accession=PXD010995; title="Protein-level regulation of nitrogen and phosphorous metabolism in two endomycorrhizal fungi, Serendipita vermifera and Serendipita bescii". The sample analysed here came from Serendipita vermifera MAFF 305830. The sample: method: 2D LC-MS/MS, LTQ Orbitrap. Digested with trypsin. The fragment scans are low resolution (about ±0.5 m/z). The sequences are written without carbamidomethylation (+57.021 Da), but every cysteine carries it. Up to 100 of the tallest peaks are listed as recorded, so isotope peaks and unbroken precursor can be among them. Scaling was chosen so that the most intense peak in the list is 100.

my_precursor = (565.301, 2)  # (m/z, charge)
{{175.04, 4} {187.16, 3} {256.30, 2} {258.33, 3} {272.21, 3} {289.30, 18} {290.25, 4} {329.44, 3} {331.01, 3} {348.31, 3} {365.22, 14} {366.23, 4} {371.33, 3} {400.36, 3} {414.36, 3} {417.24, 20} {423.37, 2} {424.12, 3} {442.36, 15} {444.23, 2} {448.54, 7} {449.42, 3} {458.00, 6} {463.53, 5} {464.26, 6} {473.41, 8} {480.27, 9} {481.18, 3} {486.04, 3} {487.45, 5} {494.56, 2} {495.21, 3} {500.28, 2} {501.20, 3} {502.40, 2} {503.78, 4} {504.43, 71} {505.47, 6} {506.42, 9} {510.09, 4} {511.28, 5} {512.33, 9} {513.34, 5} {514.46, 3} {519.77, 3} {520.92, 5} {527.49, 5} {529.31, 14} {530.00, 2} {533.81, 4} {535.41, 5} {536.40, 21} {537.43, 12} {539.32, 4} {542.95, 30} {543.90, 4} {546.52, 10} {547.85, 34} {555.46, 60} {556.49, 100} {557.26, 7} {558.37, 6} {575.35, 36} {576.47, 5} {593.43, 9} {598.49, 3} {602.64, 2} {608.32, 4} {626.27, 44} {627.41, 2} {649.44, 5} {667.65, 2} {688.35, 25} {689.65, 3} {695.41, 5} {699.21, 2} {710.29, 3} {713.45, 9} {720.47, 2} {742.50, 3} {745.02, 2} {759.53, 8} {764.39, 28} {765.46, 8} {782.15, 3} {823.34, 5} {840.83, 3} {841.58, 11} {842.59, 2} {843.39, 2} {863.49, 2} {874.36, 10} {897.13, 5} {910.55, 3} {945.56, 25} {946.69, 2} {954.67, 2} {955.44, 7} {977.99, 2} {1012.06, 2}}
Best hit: AIADALASQNR
Estimated probability: 99%
Modifications: none
Chemical formula: C46H80N16O17
Explained intensity: 55%
Cleavages seen: 9 of 10
Source protein: LsmAD domain-containing protein (M408DRAFT_149333, A0A0C2XW96)
Protein positions: 427-437
Taxon: Serendipita vermifera
Precursor neutral mass: 1128.587 Da
Residues the ladder does not order: A1-I2
Assignments: 556.49 p-H2O++, 504.43 y4, 555.46 b6, 626.27 b7, 575.35 y5, 945.56 y9, 688.35 y6, 417.24 y3, 289.30 y2, 442.36 b5, 841.58 b9, 874.36 y8, 713.45 b8, 473.41 y9++, 759.53 y7, 955.44 b10, 505.47 y4 13C, 695.41 b8-H2O, 576.47 y5 13C, 608.32 b7-H2O, 371.33 b4, 272.21 y2-NH3, 742.50 y7-NH3, 627.41 b7 13C, 256.30 b3, 946.69 y9 13C, 842.59 b9 13C